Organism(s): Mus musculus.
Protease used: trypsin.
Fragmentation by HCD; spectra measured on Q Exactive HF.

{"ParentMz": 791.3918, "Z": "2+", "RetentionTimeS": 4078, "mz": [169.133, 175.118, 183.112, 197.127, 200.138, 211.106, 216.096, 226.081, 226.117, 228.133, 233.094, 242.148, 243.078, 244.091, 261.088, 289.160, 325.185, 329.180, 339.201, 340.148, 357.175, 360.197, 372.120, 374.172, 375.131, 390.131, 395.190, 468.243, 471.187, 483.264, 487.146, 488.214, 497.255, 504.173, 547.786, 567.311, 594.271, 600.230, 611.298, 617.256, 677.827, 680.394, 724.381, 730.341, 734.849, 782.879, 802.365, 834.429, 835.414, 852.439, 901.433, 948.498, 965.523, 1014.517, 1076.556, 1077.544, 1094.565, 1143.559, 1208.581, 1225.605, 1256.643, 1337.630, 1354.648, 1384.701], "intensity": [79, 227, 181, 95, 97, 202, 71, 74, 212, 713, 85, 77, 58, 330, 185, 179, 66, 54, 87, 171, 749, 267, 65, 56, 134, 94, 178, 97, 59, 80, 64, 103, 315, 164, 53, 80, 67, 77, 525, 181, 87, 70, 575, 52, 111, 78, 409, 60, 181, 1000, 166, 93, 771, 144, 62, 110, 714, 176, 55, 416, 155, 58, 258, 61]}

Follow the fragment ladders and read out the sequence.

The 2+ precursor ion, m/z 791.3918, has neutral mass 1580.769 Da.

Here is the y series, read from the C-terminus and starting from water plus a proton (19.018):
y1 175.118: +156.100 = R
y2 289.160: +114.042 = N
y3 360.197: +71.037 = A
y4 497.255: +137.058 = H
y5 611.298: +114.043 = N
y6 724.381: +113.083 = L/I
y7 852.439: +128.058 = Q
y8 965.523: +113.084 = L/I
y9 1094.565: +129.042 = E
y10 1225.605: +131.040 = M
y11 1354.648: +129.043 = E
Between the last y ion and the whole peptide (MH+): 227.13 = a gap (could be A + R, or L/I + N, or Q + V, in either order)

b-ion ladder, read starting at the N-terminus, from a single proton (1.007):
b2 228.133: +227.126 = a gap (could be A + R, or L/I + N, or Q + V, in either order)
b3 357.175: +129.042 = E
b4 488.214: +131.039 = M
b5 617.256: +129.042 = E
b6 730.341: +113.085 = L/I

From these steps alone: (227.126 Da)EMELQLNHANR. Any L could be I.

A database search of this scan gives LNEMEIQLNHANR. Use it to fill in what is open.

- LN: calculated 227.127, observed 227.126
The peptide's calculated mass is 1580.773 Da.

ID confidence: high
Annotated peaks: 175.12 is y_1, 200.14 is a_2, 211.11 is b_2-17, 216.10 is int. NE-28, 226.08 is int. NE-18, 228.13 is b_2, 233.09 is int. EM-28, 242.15 is int. IQ, 243.08 is int. EM-18, 244.09 is int. NE, 261.09 is int. EM, 289.16 is y_2, 329.18 is a_3, 340.15 is b_3-17, 357.18 is b_3, 360.20 is y_3, 372.12 is int. EME-18, 374.17 is int. MEI, 375.13 is int. NEM, 390.13 is int. EME, 471.19 is b_4-17, 483.26 is y_8^2+, 488.21 is b_4, 497.26 is y_4, 504.17 is int. NEME, 547.79 is y_9^2+, 594.27 is y_5-17, 600.23 is b_5-17, 611.30 is y_5, 617.26 is b_5, 677.83 is y_11^2+, 724.38 is y_6, 730.34 is b_6, 734.85 is y_12^2+, 782.88 is parent-17^2+, 835.41 is y_7-17, 852.44 is y_7, 948.50 is y_8-17, 965.52 is y_8, 1076.56 is y_9-18, 1077.54 is y_9-17, 1094.57 is y_9, 1208.58 is y_10-17, 1225.61 is y_10, 1337.63 is y_11-17, 1354.65 is y_11